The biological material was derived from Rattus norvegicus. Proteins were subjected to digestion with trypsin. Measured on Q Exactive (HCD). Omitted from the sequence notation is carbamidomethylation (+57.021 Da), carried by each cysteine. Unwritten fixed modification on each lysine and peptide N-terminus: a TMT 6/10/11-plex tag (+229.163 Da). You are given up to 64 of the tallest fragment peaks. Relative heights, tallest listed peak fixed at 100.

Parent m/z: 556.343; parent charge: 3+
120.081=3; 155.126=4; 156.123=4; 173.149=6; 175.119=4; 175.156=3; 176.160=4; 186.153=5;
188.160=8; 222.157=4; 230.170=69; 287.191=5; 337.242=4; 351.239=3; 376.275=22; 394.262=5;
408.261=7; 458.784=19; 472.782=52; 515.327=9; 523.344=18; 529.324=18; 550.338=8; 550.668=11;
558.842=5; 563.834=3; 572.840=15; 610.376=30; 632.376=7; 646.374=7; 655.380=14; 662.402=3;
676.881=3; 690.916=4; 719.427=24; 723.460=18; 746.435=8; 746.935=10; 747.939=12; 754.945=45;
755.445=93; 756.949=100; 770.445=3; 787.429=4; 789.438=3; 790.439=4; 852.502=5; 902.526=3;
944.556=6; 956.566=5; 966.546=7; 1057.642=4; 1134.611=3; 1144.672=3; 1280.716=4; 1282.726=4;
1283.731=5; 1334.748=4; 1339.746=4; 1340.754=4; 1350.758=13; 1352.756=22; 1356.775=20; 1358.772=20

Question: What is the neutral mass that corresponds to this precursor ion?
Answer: The neutral mass is 1666.007 Da, from (m/z − 1.00728) × 3.

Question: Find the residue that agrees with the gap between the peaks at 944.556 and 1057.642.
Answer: Observed difference: 113.086. Matching residue: leucine or isoleucine (L/I). Residue mass: 113.084.

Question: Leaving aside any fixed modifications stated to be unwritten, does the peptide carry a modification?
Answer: No modifications to list.

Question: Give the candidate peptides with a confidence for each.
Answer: {"GGKNELSFK": "99%"}

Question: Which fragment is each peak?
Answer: 120.081 = immonium F; 230.170 = cleaved tag; 287.191 = b1; 351.239 = b3++; 376.275 = y1; 408.261 = b4++; 472.782 = b5++; 523.344 = y2; 529.324 = b6++; 550.338 = precursor-H2O+++; 550.668 = precursor-NH3+++; 563.834 = b7-H2O++; 572.840 = b7++; 610.376 = y3; 646.374 = b8++; 662.402 = y7++; 690.916 = y8++; 723.460 = y4; 852.502 = y5; 944.556 = b5; 966.546 = y6; 1057.642 = b6; 1144.672 = b7

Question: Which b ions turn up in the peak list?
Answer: b1, b3, b4, b5, b6, b7 and b8.

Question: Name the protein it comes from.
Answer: FYN-binding protein 1 (Fyb1, D3ZIE4), residues 523 to 531 (not unique: other genes encoding it, 1).

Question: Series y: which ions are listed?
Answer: y1, y2, y3, y4, y5, y6, y7 and y8.